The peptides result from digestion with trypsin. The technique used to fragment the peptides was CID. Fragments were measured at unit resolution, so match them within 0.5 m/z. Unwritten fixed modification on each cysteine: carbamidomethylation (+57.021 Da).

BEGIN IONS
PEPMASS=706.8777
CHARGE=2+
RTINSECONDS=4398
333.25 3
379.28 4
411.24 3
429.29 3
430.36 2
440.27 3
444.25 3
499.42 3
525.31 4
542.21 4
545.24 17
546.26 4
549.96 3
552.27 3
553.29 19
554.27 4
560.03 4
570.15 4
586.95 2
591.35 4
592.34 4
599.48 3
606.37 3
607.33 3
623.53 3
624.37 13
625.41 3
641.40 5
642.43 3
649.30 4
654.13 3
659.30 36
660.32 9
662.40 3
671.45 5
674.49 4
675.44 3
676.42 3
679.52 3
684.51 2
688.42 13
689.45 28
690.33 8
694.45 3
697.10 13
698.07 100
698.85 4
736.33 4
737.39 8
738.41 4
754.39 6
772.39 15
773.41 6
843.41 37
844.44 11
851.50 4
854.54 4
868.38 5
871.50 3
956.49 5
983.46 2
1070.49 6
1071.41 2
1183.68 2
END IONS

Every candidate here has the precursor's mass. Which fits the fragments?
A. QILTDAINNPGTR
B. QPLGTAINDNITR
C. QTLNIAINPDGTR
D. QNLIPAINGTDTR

The answer is QTLNIAINPDGTR, option C. Matches (b and y ions) = 4 for A, 1 for B, 14 for C and 1 for D.

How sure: firm
Interpreted peaks:
333.25 → y3
429.29 → a4
440.27 → b4-NH3
542.21 → a5
545.24 → y5
546.26 → y5 M+1
552.27 → b5-H2O
553.29 → b5-NH3
554.27 → b5-NH3 M+1
624.37 → b6-NH3
625.41 → b6-NH3 M+1
659.30 → y6
660.32 → y6 M+1
698.07 → prec-H2O²⁺
736.33 → b7-H2O
737.39 → b7-NH3
738.41 → b7-NH3 M+1
772.39 → y7
773.41 → y7 M+1
843.41 → y8
844.44 → y8 M+1
851.50 → b8-NH3
868.38 → b8
956.49 → y9
1070.49 → y10
1071.41 → y10 M+1
1183.68 → y11